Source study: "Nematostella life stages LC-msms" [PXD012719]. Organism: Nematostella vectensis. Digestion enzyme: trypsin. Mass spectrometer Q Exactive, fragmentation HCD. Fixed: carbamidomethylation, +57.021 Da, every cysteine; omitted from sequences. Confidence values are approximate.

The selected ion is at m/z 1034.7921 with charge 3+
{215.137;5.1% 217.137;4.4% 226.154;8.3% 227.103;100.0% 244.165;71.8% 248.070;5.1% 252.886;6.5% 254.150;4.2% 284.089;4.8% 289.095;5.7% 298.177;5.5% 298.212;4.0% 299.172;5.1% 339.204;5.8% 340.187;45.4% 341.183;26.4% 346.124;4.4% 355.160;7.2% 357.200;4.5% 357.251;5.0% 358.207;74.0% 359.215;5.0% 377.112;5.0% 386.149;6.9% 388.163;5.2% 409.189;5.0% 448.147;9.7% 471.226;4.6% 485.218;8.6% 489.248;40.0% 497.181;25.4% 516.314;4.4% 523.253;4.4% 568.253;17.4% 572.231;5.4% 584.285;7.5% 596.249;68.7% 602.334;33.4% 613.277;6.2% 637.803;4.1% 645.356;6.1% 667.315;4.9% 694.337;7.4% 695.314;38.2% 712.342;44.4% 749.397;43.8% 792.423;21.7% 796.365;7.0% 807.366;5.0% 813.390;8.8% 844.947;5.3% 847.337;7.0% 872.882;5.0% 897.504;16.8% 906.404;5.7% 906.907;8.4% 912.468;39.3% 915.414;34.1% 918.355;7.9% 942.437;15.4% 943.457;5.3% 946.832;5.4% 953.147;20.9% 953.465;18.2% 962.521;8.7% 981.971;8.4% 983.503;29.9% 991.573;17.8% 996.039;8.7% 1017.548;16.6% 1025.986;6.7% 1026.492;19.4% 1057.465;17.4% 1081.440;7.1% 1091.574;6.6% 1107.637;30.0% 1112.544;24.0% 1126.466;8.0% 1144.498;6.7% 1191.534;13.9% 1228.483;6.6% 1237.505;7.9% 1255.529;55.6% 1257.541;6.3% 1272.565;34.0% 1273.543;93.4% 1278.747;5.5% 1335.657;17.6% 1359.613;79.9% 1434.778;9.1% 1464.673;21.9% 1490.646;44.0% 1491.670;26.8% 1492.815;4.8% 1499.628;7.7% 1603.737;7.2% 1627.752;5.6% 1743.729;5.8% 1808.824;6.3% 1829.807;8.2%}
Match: QPCQVVTEDSEPELMSCEAYFLMNPK, probability 99%
PTMs: only the fixed ones; Molecular formula: C132H204N32O46S4; Theoretical neutral mass: 3101.3490 Da; Precursor mass error: +1.8 ppm; Intensity explained: 71%; Cleavages seen: 20 of 25; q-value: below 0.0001; From protein: Gamma-glutamylcyclotransferase family protein (NEMVEDRAFT_v1g247277, A7STA6); Protein's organism: Nematostella vectensis; Order not fixed by the main ion series: Q1-C3, Q4-V5, P12-E13, P25-K26
Marked peaks: y2-18 at 226.154, int EP at 227.103, y2 at 244.165, int SC at 248.070, int CQ at 289.095, int PEL at 340.187, y3-17 at 341.183, int TED at 346.124, y3 at 358.207, int SCE at 377.112, b3 at 386.149, int CQV at 388.163, int SCEA at 448.147, int PELM at 471.226, int PCQV at 485.218, y4 at 489.248, b4-17 at 497.181, int PCQVV at 584.285, b5-17 at 596.249, y5 at 602.334, b5 at 613.277, b6-18 at 694.337, b6-17 at 695.314, b6 at 712.342, y6 at 749.397, b7-17 at 796.365, b7 at 813.390, y15-18^2 at 906.404, y15-17^2 at 906.907, y7 at 912.468, y15^2 at 915.414, b8 at 942.437, y8 at 983.503, b9 at 1057.465, y9 at 1112.544, b10-18 at 1126.466, b10 at 1144.498, b11-18 at 1255.529, y10 at 1272.565, b11 at 1273.543, y11 at 1359.613, y12 at 1490.646, b13 at 1499.628, y13 at 1603.737, b15 at 1743.729, y15 at 1829.807